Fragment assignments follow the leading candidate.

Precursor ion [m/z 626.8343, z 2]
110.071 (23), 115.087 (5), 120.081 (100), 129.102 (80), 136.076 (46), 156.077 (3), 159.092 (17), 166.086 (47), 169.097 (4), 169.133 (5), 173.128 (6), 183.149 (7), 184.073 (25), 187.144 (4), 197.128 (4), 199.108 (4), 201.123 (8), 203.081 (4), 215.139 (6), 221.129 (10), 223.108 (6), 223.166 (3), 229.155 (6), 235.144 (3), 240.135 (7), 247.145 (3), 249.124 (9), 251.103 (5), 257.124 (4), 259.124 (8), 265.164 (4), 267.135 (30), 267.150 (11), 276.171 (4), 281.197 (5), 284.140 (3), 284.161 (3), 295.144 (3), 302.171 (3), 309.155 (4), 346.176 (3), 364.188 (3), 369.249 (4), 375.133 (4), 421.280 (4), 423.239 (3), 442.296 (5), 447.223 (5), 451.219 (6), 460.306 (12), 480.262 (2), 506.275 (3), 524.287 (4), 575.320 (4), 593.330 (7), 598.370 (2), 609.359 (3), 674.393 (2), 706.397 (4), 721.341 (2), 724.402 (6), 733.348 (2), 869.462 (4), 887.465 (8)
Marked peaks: {"166.09": "y1 +F", "267.14": "y2 +T", "295.14": "b2 +FF", "423.24": "b3 +K", "524.29": "b4 +T", "724.40": "b6 +LS", "887.47": "b7 +Y", "249.12": "y2-H2O", "506.28": "b4-H2O", "706.40": "b6-H2O", "869.46": "b7-H2O", "267.15": "a2", "173.13": "internal-LS-CO", "187.14": "internal-TL-CO", "197.13": "internal-TL-H2O", "201.12": "internal-LS", "215.14": "internal-TL", "223.11": "internal-SY-CO", "251.10": "internal-SY", "276.17": "internal-FK", "284.16": "internal-TLS-H2O", "302.17": "internal-TLS", "346.18": "internal-LSY-H2O", "364.19": "internal-LSY", "451.22": "internal-SYVT", "120.08": "immonium F", "136.08": "immonium Y"}
Call: FFKTLSYVTF
P(correct): 0.99
Error: +0.1 ppm
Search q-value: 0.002
Taxon: Homo sapiens

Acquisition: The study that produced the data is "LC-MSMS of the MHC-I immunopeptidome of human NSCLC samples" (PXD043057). Organism of origin: Homo sapiens. Sample details: material: lung tumor tissue; clinical group: non-small cell lung carcinoma; extract: MHC class I immunoprecipitation (W6/32), eluted peptides. Data were acquired on peptides that had not been treated with a protease. Acquisition instrument: orbitrap.